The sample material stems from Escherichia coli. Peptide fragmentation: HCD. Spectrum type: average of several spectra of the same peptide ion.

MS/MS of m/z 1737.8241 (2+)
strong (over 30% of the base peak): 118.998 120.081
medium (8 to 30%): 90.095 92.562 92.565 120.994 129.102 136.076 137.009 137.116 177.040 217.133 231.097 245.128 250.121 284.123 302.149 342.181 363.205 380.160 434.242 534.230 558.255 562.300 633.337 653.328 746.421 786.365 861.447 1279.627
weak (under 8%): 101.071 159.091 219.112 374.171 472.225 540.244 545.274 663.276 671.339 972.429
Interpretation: FATEASYPPFESIDANN(+0.98)QIVGFDVDLAQALCK
Conf.: about even, 50%
Could also be: FATEASYPPFESIDAN(+0.98)NQIVGFDVDLAQALCK (about even, 40%)
Too few site-determining ions to place the modification firmly.
From protein: Putative ABC transporter arginine-binding protein 2 (artI, P30859); Protein positions: 25-56
Labelled peaks, assuming the first: 120.081: imm. F, 136.076: imm. Y, 434.242: y4, 129.102: y1-H2O, 558.255: PPFES internal, 633.337: y6, 250.121: y2, 562.300: y5, 746.421: y7, 1279.627: y12, 342.181: PPF internal, 363.205: y3, 302.149: b3-H2O, 861.447: y8, 671.339: PPFESI internal, 374.171: PFE internal, 219.112: b2, 101.071: imm. Q, 545.274: y5-NH3